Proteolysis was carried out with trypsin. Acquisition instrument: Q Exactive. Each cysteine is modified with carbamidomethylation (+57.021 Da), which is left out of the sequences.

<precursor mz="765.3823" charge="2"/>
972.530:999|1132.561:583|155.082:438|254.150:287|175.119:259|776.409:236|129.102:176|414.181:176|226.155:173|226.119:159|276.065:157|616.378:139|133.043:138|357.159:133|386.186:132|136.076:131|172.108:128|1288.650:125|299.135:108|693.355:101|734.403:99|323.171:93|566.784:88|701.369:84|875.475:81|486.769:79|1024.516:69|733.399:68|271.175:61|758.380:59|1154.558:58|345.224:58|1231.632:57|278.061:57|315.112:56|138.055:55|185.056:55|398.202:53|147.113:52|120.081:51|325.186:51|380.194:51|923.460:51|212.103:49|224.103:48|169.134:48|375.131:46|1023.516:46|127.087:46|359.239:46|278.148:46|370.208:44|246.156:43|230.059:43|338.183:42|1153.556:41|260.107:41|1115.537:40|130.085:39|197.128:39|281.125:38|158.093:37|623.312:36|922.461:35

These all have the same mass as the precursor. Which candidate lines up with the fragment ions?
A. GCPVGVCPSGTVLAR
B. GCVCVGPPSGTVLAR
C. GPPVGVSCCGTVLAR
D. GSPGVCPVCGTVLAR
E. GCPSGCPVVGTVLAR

Best fit: D

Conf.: secure
Assignments: {"972.53": "y9", "1132.56": "y10", "155.08": "internal PG", "254.15": "internal PGV", "175.12": "y1", "776.41": "y7", "414.18": "internal PGVC", "616.38": "y6", "133.04": "imm C(cam)", "357.16": "internal VCP", "1288.65": "y12", "299.14": "b4", "693.36": "y13²⁺", "566.78": "y10²⁺", "875.48": "y8", "486.77": "y9²⁺", "1231.63": "y11", "398.20": "b5", "380.19": "b5-H2O", "224.10": "b3-H2O", "169.13": "internal PV-CO", "127.09": "internal PG-CO", "359.24": "y3", "370.21": "a5", "246.16": "y2", "260.11": "internal VC", "1115.54": "y10-NH3", "197.13": "internal PV", "281.13": "b4-H2O", "158.09": "y1-NH3"}